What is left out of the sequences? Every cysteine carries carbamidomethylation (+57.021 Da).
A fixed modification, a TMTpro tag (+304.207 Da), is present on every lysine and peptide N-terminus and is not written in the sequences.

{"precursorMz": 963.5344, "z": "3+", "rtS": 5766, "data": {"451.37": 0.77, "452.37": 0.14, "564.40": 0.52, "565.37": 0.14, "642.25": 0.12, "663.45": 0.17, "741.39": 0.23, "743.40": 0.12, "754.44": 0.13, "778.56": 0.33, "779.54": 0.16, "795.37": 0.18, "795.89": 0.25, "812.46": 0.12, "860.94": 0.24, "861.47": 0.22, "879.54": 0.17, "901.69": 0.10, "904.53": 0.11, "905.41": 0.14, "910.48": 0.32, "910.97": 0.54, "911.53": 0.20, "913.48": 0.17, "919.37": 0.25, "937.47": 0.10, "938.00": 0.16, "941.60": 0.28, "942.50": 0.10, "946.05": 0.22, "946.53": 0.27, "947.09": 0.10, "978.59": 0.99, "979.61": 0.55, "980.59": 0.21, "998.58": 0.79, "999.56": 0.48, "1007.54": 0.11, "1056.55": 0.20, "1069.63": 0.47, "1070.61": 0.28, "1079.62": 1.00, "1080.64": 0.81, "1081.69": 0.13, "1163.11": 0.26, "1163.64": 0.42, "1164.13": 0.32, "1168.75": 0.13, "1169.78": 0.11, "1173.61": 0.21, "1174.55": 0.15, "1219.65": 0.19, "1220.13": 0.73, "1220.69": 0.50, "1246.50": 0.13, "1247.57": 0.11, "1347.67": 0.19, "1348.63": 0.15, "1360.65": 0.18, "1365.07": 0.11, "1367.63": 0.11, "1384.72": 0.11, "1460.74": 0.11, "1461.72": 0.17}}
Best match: CLSTLVTPDSGTALVAGYDVLK 0.99
Mods: only the fixed ones; Formula: C116[13C]14H216N26[15N]4O40S; Monoisotopic mass: 2887.5862 Da; Intensity explained: 63%; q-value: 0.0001; Protein: ABC-type xenobiotic transporter (KY5_2255, A0A291Q705); Location: 67-88; Observed mass: 2887.581 Da; Order taken from the database: C1-L5, P8-L14
Assignments: 451.37 is y1, 452.37 is y1 M+1, 564.40 is y2, 565.37 is y2 M+1, 663.45 is y3, 778.56 is y4, 779.54 is y4 M+1, 860.94 is b14++, 879.54 is b5, 901.69 is b15-H2O++, 905.41 is y15++, 910.97 is b15++, 941.60 is y5, 942.50 is y5 M+1, 946.05 is b16++, 978.59 is b6, 979.61 is b6 M+1, 998.58 is y6, 999.56 is y6 M+1, 1056.55 is b18++, 1069.63 is y7, 1070.61 is y7 M+1, 1079.62 is b7, 1080.64 is b7 M+1, 1163.11 is b20++, 1168.75 is y8, 1169.78 is y8 M+1, 1220.13 is b21++, 1360.65 is b10-H2O

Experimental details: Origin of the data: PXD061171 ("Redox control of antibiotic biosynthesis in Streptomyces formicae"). Material from Streptomyces formicae was analysed. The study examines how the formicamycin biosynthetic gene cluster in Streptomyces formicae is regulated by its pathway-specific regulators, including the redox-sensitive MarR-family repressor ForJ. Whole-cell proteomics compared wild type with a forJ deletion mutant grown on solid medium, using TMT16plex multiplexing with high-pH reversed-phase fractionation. Sample conditions: material: whole-cell biomass; medium: SFM agar; time: 5 days growth. Protease for the digest: trypsin. Instrument: Orbitrap Eclipse; fragmentation: CID. Expect fragment mass errors of up to 0.5 m/z.